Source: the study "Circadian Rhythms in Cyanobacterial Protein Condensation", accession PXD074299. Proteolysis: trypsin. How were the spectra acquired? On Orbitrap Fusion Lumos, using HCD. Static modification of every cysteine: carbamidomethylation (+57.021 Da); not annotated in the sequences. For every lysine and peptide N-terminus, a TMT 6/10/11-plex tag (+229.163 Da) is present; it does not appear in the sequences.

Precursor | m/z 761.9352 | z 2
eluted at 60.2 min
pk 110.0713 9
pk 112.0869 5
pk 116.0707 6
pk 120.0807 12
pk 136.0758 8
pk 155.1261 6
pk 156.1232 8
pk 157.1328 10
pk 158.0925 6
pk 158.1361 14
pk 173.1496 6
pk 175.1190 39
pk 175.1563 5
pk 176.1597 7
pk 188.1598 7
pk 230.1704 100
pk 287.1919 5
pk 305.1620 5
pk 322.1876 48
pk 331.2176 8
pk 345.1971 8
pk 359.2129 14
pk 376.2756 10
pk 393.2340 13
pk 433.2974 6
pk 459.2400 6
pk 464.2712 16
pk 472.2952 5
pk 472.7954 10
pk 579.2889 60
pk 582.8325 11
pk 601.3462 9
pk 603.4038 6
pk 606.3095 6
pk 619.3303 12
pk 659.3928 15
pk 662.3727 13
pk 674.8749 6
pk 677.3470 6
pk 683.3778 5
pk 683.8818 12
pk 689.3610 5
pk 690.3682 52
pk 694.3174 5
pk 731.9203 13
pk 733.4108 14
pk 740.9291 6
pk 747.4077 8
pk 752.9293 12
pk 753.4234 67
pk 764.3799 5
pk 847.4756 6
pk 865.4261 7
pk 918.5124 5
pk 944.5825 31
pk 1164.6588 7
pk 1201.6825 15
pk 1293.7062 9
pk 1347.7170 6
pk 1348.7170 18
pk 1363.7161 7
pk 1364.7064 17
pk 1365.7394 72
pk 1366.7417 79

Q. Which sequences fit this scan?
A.
1) ELKDQEFR: confident, 99%

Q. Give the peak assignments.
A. imm R-17 112.0869, imm F 120.0807, y1-17 158.0925, y1 175.1190, tag ion 230.1704, y2-17 305.1620, y2 322.1876, a1 331.2176, b1 359.2129, b2 472.2952, b4^2 472.7954, y4 579.2889, y7^2 582.8325, b6^2 601.3462, b7^2 674.8749, y5 694.3174, p-18^2 752.9293, p-17^2 753.4234, b4 944.5825, y7 1164.6588, b6 1201.6825

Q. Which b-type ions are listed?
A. b1, b2, b4, b6 and b7.

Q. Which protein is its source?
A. Alanine dehydrogenase (Synpcc7942_1760, Q31MC9), residues 8 to 15 (not unique: other genes encoding it, 1).

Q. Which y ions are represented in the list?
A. y1, y2, y4, y5 and y7.

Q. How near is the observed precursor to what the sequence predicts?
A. The calculated value is m/z 761.9351, and the resulting error is +0.1 ppm.